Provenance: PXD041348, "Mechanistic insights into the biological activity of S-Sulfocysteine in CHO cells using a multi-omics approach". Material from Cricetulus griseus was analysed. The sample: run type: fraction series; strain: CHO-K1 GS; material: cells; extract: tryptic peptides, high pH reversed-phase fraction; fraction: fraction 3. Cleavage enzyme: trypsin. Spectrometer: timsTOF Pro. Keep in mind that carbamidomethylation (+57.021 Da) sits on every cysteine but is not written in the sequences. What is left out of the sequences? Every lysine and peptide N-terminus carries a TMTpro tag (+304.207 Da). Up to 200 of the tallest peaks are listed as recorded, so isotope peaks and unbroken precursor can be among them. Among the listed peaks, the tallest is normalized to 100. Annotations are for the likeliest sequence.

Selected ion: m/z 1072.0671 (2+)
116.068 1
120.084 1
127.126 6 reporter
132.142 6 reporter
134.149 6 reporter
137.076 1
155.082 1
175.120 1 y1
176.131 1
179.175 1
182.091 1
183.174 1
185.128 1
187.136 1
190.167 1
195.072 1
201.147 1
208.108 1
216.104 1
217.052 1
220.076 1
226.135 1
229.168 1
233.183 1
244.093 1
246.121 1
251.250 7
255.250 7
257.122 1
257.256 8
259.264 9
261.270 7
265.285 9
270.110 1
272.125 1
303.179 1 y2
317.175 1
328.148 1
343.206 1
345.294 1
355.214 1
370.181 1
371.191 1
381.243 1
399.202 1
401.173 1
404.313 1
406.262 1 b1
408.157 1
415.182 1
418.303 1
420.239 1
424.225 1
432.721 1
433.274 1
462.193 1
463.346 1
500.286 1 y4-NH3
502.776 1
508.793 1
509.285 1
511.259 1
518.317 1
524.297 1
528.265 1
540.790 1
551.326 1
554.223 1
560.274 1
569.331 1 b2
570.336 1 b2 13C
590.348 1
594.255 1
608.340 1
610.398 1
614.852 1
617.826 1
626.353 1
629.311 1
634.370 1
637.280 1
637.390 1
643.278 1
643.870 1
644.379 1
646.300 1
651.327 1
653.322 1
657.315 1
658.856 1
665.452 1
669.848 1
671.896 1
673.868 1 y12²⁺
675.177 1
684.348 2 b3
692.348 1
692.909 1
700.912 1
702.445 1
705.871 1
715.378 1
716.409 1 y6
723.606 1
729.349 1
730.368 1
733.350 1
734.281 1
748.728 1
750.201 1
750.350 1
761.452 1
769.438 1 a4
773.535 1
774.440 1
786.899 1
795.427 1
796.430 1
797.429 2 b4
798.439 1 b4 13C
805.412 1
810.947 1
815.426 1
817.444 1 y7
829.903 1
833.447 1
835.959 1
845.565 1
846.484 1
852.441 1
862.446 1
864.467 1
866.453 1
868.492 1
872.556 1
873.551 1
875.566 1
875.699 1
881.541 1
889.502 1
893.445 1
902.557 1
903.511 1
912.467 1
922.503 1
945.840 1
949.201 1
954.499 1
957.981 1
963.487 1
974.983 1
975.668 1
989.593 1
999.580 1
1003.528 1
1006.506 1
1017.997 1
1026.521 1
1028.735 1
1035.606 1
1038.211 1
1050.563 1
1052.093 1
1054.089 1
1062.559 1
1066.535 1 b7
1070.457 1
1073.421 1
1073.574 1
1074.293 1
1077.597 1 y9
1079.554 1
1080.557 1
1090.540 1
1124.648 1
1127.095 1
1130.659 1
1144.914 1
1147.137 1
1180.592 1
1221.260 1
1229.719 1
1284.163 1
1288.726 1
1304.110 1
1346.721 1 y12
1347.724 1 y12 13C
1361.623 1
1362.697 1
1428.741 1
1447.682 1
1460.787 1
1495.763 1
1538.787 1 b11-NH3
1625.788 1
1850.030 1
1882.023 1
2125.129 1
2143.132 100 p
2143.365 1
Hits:
1. TYDLPGDFLTQALTQR: 60%
2. none of these: 40%
Measured neutral mass: 2142.120 Da